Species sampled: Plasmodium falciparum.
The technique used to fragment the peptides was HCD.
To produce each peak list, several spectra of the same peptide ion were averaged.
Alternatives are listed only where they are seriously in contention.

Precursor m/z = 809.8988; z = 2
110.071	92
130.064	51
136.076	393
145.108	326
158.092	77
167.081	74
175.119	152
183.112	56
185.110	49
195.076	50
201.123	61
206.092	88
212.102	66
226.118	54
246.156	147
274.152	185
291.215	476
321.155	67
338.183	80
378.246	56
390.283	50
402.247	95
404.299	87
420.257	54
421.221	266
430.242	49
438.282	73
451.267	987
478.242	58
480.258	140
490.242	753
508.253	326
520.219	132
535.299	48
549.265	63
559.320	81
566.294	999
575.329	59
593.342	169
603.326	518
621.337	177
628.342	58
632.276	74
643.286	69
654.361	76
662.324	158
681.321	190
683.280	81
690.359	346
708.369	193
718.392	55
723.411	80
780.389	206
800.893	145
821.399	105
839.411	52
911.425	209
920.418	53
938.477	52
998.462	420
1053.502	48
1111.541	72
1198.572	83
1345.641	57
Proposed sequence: [iTRAQ4plex]-EFSLSMVDDLYR
Est. probability: 99%
Mods: an iTRAQ 4-plex tag on the N-terminus
Elemental formula: C69[13C]3H111N16[15N]O23S
Explained intensity: 76%
Bond coverage: 11 of 11
Order not fixed by the main ion series: none
Matched peaks: 175.119 [y1]; 338.183 [y2]; 451.267 [y3]; 566.294 [y4]; 681.321 [y5]; 780.389 [y6]; 911.425 [y7]; 998.462 [y8]; 1111.541 [y9]; 1198.572 [y10]; 1345.641 [y11]; 274.152 [b1]; 421.221 [b2]; 508.253 [b3]; 621.337 [b4]; 708.369 [b5]; 839.411 [b6]; 938.477 [b7]; 1053.502 [b8]; 158.092 [y1-NH3]; 321.155 [y2-NH3]; 549.265 [y4-NH3]; 490.242 [b3-H2O]; 603.326 [b4-H2O]; 690.359 [b5-H2O]; 821.399 [b6-H2O]; 246.156 [a1]; 480.258 [a3]; 593.342 [a4]; 800.893 [p-H2O^2]; 183.112 [SL-H2O internal]; 201.123 [SL internal]; 136.076 [Imm-Y]; 145.108 [intact tag]